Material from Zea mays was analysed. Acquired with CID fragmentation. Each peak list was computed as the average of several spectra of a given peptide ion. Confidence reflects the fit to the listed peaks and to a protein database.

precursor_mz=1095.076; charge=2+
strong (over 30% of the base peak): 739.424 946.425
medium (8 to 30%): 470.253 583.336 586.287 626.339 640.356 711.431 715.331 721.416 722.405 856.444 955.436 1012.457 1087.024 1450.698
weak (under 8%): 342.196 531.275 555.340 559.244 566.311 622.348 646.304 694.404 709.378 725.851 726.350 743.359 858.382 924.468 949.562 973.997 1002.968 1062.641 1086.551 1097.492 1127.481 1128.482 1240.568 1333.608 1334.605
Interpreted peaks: 342.196 [b3], 470.253 [b4], 531.275 [y4], 555.340 [a5], 566.311 [b5-NH3], 583.336 [b5], 622.348 [b6-H2O], 640.356 [b6], 646.304 [y5], 711.431 [a7], 721.416 [b7-H2O], 722.405 [b7-NH3], 725.851 [y13++], 726.350 [y13++ 13C], 739.424 [b7], 858.382 [y7], 924.468 [y17++], 949.562 [b9], 955.436 [y8], 973.997 [y18++], 1012.457 [y9], 1062.641 [b10], 1086.551 [precursor-NH3++], 1127.481 [y10], 1128.482 [y10 13C], 1240.568 [y11], 1450.698 [y13]
Proposed peptide: EIVQLGVPIIDGPPDDENLR, secure
Modifications: none | Chemical formula: C96H157N25O33 | Calculated monoisotopic mass: 2188.1376 Da | Share of listed intensity explained: 69% | Bond coverage: 13 of 19 | Order not fixed by the main ion series: E1-I2, P8-I9, P14-D15, E17-R20